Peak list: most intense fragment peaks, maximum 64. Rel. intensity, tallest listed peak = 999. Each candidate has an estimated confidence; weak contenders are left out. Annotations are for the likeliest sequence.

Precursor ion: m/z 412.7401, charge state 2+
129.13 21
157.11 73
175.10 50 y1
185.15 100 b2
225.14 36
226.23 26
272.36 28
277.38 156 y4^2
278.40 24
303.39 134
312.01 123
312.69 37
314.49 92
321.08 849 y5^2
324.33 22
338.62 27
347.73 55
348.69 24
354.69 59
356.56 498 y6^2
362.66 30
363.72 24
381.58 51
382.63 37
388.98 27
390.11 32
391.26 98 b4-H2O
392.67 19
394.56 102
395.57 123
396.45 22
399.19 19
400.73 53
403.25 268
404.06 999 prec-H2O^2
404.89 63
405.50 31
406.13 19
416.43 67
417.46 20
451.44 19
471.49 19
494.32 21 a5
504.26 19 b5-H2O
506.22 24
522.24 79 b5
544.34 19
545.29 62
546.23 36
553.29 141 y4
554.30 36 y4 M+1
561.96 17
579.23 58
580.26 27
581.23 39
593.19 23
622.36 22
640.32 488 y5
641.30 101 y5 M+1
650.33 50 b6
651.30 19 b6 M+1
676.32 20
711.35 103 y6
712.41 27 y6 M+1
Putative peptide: IASHLQR
P(correct): 99%
Other contenders: none found
PTMs: none; Molecular formula: C35H61N13O10; Theoretical neutral mass: 823.4664 Da; Intensity explained: 64%; Source protein: Tropomodulin (BEMITA_LOCUS13714, A0A9P0G526); Position in protein: 371-377; Organism: Bemisia tabaci; Measured neutral mass: 823.466 Da; Order not fixed by the main ion series: H4-L5

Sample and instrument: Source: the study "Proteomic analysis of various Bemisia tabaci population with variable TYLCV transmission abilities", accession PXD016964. Derived from Bemisia tabaci. Sample details: material: whole adult insects; medium: cotton seedlings. Enzyme used for proteolysis: trypsin. Tandem mass spectra were obtained on LTQ Orbitrap Velos. Expect fragment mass errors of up to 0.5 m/z.